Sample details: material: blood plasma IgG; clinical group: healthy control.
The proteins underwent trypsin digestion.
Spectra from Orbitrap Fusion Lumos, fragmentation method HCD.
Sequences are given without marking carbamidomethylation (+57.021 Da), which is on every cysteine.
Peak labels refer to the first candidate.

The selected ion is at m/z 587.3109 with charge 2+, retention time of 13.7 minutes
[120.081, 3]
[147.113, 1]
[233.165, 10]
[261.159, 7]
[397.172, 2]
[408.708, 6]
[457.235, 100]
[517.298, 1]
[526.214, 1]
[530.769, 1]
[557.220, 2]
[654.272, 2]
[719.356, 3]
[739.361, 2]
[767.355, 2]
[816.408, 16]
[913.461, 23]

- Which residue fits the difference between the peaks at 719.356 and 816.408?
  The spacing comes out at 97.052. That corresponds to proline (P), residue mass 97.053.

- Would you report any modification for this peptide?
  Modifications to report: none.

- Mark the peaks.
  y8 2+ (457.235), y8 (913.461), y7 (816.408), a2 (233.165), b2 (261.159), y7 2+ (408.708), y6 (719.356), imm(F) (120.081), internal PPSDEQ (654.272), internal PSDEQ (557.220), internal PPSD (397.172), y9 2+ (530.769), y4 (517.298), internal PPSDE (526.214), y1 (147.113)

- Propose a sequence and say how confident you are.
  IFPPSDEQLK
Probability: 99%

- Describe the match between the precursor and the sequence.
  The theoretical m/z is 587.3111, which gives an error of -0.4 ppm.